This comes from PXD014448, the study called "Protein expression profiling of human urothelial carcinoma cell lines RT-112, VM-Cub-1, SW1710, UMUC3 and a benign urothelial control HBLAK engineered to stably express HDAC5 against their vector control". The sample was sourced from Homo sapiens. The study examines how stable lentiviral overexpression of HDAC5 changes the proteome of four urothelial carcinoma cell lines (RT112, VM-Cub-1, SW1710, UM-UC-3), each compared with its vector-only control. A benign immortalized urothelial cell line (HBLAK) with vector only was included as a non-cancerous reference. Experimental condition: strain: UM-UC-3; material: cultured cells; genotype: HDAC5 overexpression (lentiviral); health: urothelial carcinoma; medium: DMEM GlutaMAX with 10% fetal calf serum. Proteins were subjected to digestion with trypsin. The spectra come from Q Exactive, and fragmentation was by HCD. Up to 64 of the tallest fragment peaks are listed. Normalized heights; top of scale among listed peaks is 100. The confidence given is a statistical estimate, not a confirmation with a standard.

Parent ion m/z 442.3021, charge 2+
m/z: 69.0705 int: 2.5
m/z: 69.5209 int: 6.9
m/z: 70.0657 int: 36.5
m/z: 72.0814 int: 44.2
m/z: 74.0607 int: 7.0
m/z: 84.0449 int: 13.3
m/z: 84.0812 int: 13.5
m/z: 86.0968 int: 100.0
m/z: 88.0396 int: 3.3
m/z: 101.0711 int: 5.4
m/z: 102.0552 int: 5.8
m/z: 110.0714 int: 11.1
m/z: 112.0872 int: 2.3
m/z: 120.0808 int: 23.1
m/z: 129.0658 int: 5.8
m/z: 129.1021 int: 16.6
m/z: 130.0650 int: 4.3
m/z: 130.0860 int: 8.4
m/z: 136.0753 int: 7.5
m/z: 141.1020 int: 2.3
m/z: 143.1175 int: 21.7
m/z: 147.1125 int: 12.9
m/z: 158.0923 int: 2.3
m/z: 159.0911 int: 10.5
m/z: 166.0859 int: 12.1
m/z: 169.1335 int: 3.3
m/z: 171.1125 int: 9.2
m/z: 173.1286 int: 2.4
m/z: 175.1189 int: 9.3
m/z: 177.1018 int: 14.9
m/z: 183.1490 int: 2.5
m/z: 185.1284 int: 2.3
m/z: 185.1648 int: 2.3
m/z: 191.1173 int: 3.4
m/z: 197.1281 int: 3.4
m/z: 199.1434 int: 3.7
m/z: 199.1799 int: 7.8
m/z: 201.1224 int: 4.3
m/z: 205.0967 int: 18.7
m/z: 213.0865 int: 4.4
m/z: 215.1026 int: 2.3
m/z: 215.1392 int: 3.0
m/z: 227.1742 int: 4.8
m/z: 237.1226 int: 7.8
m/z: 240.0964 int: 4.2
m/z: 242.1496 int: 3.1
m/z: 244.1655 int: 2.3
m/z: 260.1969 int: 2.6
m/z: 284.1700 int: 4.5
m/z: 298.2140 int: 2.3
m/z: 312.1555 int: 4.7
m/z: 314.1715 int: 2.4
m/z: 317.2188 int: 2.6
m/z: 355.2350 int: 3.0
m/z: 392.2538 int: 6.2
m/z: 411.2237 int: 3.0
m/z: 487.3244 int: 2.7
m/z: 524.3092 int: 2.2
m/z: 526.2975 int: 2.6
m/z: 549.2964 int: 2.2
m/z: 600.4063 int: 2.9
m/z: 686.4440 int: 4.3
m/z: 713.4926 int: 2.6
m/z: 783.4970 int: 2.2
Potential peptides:
  AVLLAVAVK - 95%
Chemical formula: C42H78N10O10; Mass error: -0.7 ppm; Share of listed intensity explained: 45%; Protein match: Proteasome assembly chaperone 3 (PSMG3, Q9BT73); Neutral mass: 882.590 Da; Order not fixed by the main ion series: A1-V2, A5-V6, A7-V8
Peak assignments:
m/z: 69.0705 int: 2.5 annotation: ?
m/z: 69.5209 int: 6.9 annotation: ?
m/z: 70.0657 int: 36.5 annotation: ?
m/z: 72.0814 int: 44.2 annotation: imm. V
m/z: 74.0607 int: 7.0 annotation: ?
m/z: 84.0449 int: 13.3 annotation: ?
m/z: 84.0812 int: 13.5 annotation: imm. K-17
m/z: 86.0968 int: 100.0 annotation: imm. L/I
m/z: 88.0396 int: 3.3 annotation: ?
m/z: 101.0711 int: 5.4 annotation: ?
m/z: 102.0552 int: 5.8 annotation: ?
m/z: 110.0714 int: 11.1 annotation: ?
m/z: 112.0872 int: 2.3 annotation: ?
m/z: 120.0808 int: 23.1 annotation: ?
m/z: 129.0658 int: 5.8 annotation: ?
m/z: 129.1021 int: 16.6 annotation: y_1-18
m/z: 130.0650 int: 4.3 annotation: ?
m/z: 130.0860 int: 8.4 annotation: y_1-17
m/z: 136.0753 int: 7.5 annotation: ?
m/z: 141.1020 int: 2.3 annotation: ?
m/z: 143.1175 int: 21.7 annotation: a_2
m/z: 147.1125 int: 12.9 annotation: y_1
m/z: 158.0923 int: 2.3 annotation: ?
m/z: 159.0911 int: 10.5 annotation: ?
m/z: 166.0859 int: 12.1 annotation: ?
m/z: 169.1335 int: 3.3 annotation: ?
m/z: 171.1125 int: 9.2 annotation: b_2
m/z: 173.1286 int: 2.4 annotation: ?
m/z: 175.1189 int: 9.3 annotation: ?
m/z: 177.1018 int: 14.9 annotation: ?
m/z: 183.1490 int: 2.5 annotation: ?
m/z: 185.1284 int: 2.3 annotation: ?
m/z: 185.1648 int: 2.3 annotation: ?
m/z: 191.1173 int: 3.4 annotation: ?
m/z: 197.1281 int: 3.4 annotation: ?
m/z: 199.1434 int: 3.7 annotation: ?
m/z: 199.1799 int: 7.8 annotation: ?
m/z: 201.1224 int: 4.3 annotation: ?
m/z: 205.0967 int: 18.7 annotation: ?
m/z: 213.0865 int: 4.4 annotation: ?
m/z: 215.1026 int: 2.3 annotation: ?
m/z: 215.1392 int: 3.0 annotation: ?
m/z: 227.1742 int: 4.8 annotation: ?
m/z: 237.1226 int: 7.8 annotation: ?
m/z: 240.0964 int: 4.2 annotation: ?
m/z: 242.1496 int: 3.1 annotation: int(AVA)
m/z: 244.1655 int: 2.3 annotation: y_5^2
m/z: 260.1969 int: 2.6 annotation: ?
m/z: 284.1700 int: 4.5 annotation: ?
m/z: 298.2140 int: 2.3 annotation: int(LLA)
m/z: 312.1555 int: 4.7 annotation: ?
m/z: 314.1715 int: 2.4 annotation: ?
m/z: 317.2188 int: 2.6 annotation: y_3
m/z: 355.2350 int: 3.0 annotation: int(LAVA)
m/z: 392.2538 int: 6.2 annotation: ?
m/z: 411.2237 int: 3.0 annotation: ?
m/z: 487.3244 int: 2.7 annotation: y_5
m/z: 524.3092 int: 2.2 annotation: ?
m/z: 526.2975 int: 2.6 annotation: ?
m/z: 549.2964 int: 2.2 annotation: ?
m/z: 600.4063 int: 2.9 annotation: y_6
m/z: 686.4440 int: 4.3 annotation: ?
m/z: 713.4926 int: 2.6 annotation: y_7
m/z: 783.4970 int: 2.2 annotation: ?
Likely co-fragmented peptide: VPDVVLIK [z=2] - b_2 197.1281, y_2 260.1969, b_3 312.1555, b_4 411.2237, y_6 686.4440, y_7 783.4970